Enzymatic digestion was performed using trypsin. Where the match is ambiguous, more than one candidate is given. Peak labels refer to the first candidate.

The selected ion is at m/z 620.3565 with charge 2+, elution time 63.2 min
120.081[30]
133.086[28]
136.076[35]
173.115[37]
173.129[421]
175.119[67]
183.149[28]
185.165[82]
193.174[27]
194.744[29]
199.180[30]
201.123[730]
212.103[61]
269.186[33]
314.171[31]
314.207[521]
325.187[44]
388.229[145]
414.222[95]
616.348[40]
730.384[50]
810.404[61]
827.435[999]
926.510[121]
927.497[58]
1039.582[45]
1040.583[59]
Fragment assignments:
m/z 175.119: y1 +R
m/z 388.229: y3 +NV
m/z 730.384: y6 +NID
m/z 827.435: y7 +P
m/z 414.222: y7++
m/z 926.510: y8 +V
m/z 1039.582: y9 +L
m/z 201.123: b2 +SI
m/z 314.207: b3 +L
m/z 810.404: y7-NH3
m/z 173.129: a2
m/z 212.103: int(PN)
m/z 325.187: int(PNI)
m/z 1040.583: y9 isotope
Sequences that fit:
#1 SILVPNIDNVR (confidence 99%)
Modified residues: none | Calculated monoisotopic mass: 1238.6983 Da | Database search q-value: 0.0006 | Protein: Dynein (PTSG_09935, F2UNK1) | Taxon: Salpingoeca rosetta | Stretches of unproven order: S1-I2, N6-D8, N9-V10